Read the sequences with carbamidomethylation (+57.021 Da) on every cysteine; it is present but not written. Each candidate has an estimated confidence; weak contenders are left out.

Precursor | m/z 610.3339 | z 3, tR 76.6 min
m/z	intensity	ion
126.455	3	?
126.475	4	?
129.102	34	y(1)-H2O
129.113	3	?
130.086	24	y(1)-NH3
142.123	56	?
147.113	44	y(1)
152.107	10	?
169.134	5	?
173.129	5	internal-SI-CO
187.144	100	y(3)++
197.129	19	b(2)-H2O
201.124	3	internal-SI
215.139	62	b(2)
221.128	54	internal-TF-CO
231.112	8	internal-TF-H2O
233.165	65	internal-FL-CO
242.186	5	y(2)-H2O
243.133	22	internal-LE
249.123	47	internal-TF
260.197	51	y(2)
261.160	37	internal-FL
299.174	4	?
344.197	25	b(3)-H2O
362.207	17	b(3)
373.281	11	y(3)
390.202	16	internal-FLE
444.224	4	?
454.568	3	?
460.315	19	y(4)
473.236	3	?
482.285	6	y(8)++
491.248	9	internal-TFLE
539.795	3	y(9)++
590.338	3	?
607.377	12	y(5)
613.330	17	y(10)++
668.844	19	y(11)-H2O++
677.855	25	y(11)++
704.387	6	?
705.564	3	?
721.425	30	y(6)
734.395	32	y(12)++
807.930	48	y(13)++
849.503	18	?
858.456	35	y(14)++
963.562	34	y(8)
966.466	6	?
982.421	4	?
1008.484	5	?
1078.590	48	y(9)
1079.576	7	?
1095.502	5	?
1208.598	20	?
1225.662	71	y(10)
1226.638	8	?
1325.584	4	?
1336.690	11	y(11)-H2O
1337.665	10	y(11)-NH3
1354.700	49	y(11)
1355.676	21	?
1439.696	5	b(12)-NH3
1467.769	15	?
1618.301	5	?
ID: ITFLEFDNKNFSILK, near certain
Monoisotopic mass: 1827.9771 Da
Mass error: +1.5 ppm
Matched intensity: 83%
Backbone bonds with an ion: 13 of 14
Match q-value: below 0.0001
Source protein: Xaa-Pro aminopeptidase (SMACR_04549, A0A8S8ZHE1)
Protein's organism: Sordaria macrospora
Measured neutral mass: 1827.980 Da

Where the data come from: Source species: Sordaria macrospora. Conditions of this sample: strain: R19027 (wild type); genotype: wild type; genome: PRJNA391581; material: mycelium; time: 7 days; medium: BMM liquid medium; method: trypsin digestion, pH 8. Cleavage enzyme: trypsin.